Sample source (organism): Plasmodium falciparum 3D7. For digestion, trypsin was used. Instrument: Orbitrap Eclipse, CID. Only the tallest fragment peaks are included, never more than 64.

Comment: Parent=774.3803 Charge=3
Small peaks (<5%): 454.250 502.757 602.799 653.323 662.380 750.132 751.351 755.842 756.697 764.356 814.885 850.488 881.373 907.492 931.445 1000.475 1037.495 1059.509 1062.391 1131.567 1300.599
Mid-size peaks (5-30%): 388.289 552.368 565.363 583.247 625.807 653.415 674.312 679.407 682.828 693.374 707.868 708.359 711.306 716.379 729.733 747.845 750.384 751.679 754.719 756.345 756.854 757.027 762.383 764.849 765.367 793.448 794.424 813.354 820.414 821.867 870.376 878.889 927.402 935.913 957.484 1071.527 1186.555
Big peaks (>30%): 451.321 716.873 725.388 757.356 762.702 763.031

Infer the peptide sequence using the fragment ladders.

Neutral precursor mass: 2320.119 Da, from m/z 774.3803 at charge 3+.

Reading from the C-terminal end, the y series starts at water plus a proton (19.018):
y1 451.321: +432.303 = K(+304.21)
y2 565.363: +114.042 = N
y3 679.407: +114.044 = N
y4 793.448: +114.041 = N
y5 907.492: +114.044 = N
Delta (MH+ - last y): 1413.63 = residues not identified by this step

From the N-terminus, the b series, with one proton (1.007) as its origin:
b? 693.374: +692.367 = residues not identified by this step
b? 794.424: +101.050 = T
b? 957.484: +163.060 = Y
b? 1071.527: +114.043 = N
b? 1186.555: +115.028 = D
b? 1300.599: +114.044 = N

The complement of y 907.492 lies 114.04 from b 1300.599: N

From these steps alone: [692.367]TYNDNNNNNNK(+304.21).

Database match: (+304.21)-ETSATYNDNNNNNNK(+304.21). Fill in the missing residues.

692.367 Da is (+304.21)-ETSA, whose residues add up to 692.367.
Its calculated mass is 2320.118 Da, and the precursor gives 2320.119.

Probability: 99%
Assigned peaks: [(451.321, "y1"), (454.250, "y5++"), (502.757, "y6-NH3++"), (565.363, "y2"), (625.807, "y8++"), (662.380, "y3-NH3"), (674.312, "y9-NH3++"), (679.407, "y3"), (682.828, "y9++"), (693.374, "b4"), (755.842, "y10-NH3++"), (756.345, "y10-NH3++ M+1"), (764.356, "y10++"), (793.448, "y4"), (794.424, "b5"), (814.885, "y11++"), (907.492, "y5"), (957.484, "b6"), (1071.527, "b7"), (1186.555, "b8"), (1300.599, "b9")]